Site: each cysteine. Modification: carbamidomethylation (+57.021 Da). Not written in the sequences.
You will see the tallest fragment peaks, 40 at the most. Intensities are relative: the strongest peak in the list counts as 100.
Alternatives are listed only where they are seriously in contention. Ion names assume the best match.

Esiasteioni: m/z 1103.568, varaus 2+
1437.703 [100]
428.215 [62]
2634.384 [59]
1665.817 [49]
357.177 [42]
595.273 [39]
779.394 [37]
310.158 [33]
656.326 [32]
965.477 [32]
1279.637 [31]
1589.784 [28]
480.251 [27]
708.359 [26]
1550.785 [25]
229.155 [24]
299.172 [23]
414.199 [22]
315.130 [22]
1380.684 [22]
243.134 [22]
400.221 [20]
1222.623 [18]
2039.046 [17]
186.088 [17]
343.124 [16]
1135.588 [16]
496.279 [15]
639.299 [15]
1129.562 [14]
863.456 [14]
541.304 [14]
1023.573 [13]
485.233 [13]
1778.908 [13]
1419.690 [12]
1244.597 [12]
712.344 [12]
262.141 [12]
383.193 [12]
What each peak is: y2 262.14 | y4 480.25 | y5 595.27 | y6 708.36 | y7 779.39 | y8 965.48 | y10 1135.59 | y11 1222.62 | y12 1279.64 | y13 1380.68 | y14 1437.70 | y15 1550.79 | y16 1665.82 | y17 1778.91 | b2 243.13 | b3 357.18 | b4 428.22 | b5 541.30 | b6 656.33 | y14-18 1419.69 | b6-17 639.30 | a4 400.22 | int. NA 186.09 | int. NAI 299.17 | int. ENA 315.13 | int. NAID 414.20
Best hit: LENAIDIGTGSGLWAIDFADK 0.90
Elemental formula: C99H152N24O33 | Monoisotopic mass: 2205.0954 Da | Protein: Methyltransferase (SMACR_02092, A0A8S8ZKD6) | Position in protein: 164-184 | Organism: Sordaria macrospora | Measured neutral mass: 2205.121 Da

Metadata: Species: Sordaria macrospora. The sample: material: mycelium; medium: Sordaria Westergaard's medium with 50 nM biotin and 40 mg/L arginine; time: 4 days growth; treatment: biotin boost 10 µM, 30 min; extract: biotin affinity purification (Strep-Tactin). Proteolysis was carried out with trypsin. Acquisition was done on Q Exactive HF. These are deconvoluted peaks, so an ion of higher charge, the precursor included, can appear at its 1+ m/z.